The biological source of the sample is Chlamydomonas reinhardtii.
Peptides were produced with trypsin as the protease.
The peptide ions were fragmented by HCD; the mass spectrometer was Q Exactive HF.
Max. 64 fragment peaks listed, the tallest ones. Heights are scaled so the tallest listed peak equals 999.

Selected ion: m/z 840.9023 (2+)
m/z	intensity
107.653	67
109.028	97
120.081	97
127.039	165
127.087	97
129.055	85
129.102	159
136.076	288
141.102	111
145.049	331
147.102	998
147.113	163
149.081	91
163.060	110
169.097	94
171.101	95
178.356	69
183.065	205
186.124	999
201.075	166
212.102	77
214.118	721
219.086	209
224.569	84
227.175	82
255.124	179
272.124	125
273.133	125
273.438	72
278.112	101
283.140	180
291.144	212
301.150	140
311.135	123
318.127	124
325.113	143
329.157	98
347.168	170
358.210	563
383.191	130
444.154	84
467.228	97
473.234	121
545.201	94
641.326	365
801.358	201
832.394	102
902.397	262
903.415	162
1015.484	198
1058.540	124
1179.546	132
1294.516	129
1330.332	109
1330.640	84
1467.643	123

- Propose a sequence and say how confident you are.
  1. NVSTTYITC[+57.0215]PADPNK | 99%

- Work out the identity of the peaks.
  129.102 (y1-H2O+), 136.076 (Y immonium), 141.102 (int(PA-CO)), 147.113 (y1+), 169.097 (int(PA)), 186.124 (a2+), 212.102 (int(PN)), 214.118 (b2+), 283.140 (b3-H2O+), 301.150 (b3+), 358.210 (y3+), 444.154 (int(C[+57.0215]PAD)), 473.234 (y4+), 641.326 (y6+), 801.358 (y7+), 832.394 (precursor-NH3++), 902.397 (y8+), 1015.484 (y9+)